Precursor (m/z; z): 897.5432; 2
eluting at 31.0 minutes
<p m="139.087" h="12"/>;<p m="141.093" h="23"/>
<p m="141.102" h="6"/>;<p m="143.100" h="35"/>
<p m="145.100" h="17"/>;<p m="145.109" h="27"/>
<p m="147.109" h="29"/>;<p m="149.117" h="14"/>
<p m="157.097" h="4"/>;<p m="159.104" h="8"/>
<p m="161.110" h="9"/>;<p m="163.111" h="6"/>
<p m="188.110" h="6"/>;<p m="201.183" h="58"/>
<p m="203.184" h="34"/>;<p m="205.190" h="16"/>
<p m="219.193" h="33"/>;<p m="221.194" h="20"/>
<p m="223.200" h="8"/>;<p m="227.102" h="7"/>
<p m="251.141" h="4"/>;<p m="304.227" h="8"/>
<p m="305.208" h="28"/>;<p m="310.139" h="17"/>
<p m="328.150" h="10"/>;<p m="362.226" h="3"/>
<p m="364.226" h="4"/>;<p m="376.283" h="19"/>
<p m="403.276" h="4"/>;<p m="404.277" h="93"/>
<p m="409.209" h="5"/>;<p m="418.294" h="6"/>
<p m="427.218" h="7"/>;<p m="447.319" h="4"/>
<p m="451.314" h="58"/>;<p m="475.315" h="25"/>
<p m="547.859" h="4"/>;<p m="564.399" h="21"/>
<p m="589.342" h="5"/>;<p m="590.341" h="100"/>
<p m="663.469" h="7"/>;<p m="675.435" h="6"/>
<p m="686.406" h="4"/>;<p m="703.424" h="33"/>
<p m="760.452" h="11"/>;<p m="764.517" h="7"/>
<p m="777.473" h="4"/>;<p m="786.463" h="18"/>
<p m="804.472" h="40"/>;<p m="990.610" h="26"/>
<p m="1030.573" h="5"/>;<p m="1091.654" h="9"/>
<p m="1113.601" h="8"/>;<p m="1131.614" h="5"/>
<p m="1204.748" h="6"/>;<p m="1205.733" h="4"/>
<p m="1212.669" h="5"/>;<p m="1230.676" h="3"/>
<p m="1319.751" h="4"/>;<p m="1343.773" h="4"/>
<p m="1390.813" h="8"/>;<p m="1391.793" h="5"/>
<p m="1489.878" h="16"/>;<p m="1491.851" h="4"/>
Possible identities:
1) [+304.2054]-VADITPETVLK[+304.2054] 99%
Mods: an iTRAQ 8-plex tag on the N-terminus and an iTRAQ 8-plex tag on K11
Calculated monoisotopic mass: 1793.0760 Da
Backbone bonds with an ion: 9 of 10
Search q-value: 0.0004
Protein match: Glycosyl transferase (MAE_13030, B0JTT7)
Residues: 305-315
Neutral mass: 1793.072 Da
Peak labels: {"internal PE": 227.10, "intact tag": 305.21, "internal TPE-H2O": 310.14, "internal TPE": 328.15, "a(1)": 376.28, "b(1)": 404.28, "internal DITP": 427.22, "a(2)": 447.32, "y(1)": 451.31, "b(2)": 475.32, "y(2)": 564.40, "b(3)": 590.34, "y(3)": 663.47, "a(4)": 675.44, "b(4)": 703.42, "y(4)": 764.52, "b(5)-H2O": 786.46, "b(5)": 804.47, "y(6)": 990.61, "b(7)": 1030.57, "y(7)": 1091.65, "b(8)-H2O": 1113.60, "b(8)": 1131.61, "y(8)": 1204.75, "b(9)-H2O": 1212.67, "b(9)": 1230.68, "y(9)": 1319.75, "b(10)": 1343.77, "y(10)": 1390.81}

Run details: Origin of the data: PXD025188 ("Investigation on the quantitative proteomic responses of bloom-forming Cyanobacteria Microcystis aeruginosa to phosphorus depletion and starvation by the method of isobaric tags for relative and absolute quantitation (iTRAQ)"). Organism of origin: Microcystis aeruginosa. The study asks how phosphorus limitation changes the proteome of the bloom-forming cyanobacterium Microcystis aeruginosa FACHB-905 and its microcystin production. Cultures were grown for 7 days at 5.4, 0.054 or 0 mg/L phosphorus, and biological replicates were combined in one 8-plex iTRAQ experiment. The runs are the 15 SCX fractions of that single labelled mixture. The sample: strain: FACHB-905; material: cells; medium: BG-11 with varied phosphorus; time: 7 days; mixed conditions: phosphorus 5.4 mg/L (2 replicates), 0.054 mg/L (3 replicates), 0 mg/L (3 replicates); fraction: SCX fraction 5. Proteolysis was carried out with trypsin. Mass spectrometer: Q Exactive HF. Fragmentation method: HCD.